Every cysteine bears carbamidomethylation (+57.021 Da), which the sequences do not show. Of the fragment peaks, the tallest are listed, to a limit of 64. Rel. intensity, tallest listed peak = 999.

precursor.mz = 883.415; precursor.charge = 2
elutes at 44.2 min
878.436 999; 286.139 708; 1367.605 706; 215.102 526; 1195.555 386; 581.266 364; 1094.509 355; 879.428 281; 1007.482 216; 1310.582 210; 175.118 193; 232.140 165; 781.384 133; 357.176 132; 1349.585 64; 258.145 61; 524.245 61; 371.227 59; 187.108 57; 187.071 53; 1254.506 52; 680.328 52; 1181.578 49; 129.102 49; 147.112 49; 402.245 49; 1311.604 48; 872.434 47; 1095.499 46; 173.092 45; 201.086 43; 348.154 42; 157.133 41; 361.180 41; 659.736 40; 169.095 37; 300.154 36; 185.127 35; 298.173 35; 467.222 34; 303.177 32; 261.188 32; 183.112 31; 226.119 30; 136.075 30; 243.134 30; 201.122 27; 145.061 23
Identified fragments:
175.118,y1 +R
232.140,y2 +G
361.180,y3 +E
524.245,y4 +Y
581.266,y5 +G
680.328,y6 +V
781.384,y7 +T
878.436,y8 +P
1007.482,y9 +E
1094.509,y10 +S
1195.555,y11 +T
1310.582,y12 +D
1367.605,y13 +G
215.102,b2 +VD
286.139,b3 +A
1349.585,y13-H2O
187.108,a2
258.145,a3
157.133,int(AL-CO)
183.112,int(TV-H2O)
185.127,int(AL)
187.071,int(DA)
201.122,int(TV)
298.173,int(PTV)
300.154,int(DAL)
357.176,int(DALG)
136.075,immonium Y
Rank 1: VDALGDTSEPTVGYEGR
Probability correct: 99%
Theoretical neutral mass: 1764.8166 Da; Matched intensity: 84%; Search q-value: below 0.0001; Protein: Nop domain-containing protein (PANT1444_LOCUS20872, A0A7S0NG10); Organism: Phaeocystis antarctica; Neutral mass: 1764.815 Da; Stretches of unproven order: V1-D2

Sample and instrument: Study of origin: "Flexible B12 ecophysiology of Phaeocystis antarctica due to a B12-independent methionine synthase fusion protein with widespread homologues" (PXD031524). Derived from Phaeocystis antarctica. Peptides were generated by digestion with trypsin. MS used: Q Exactive.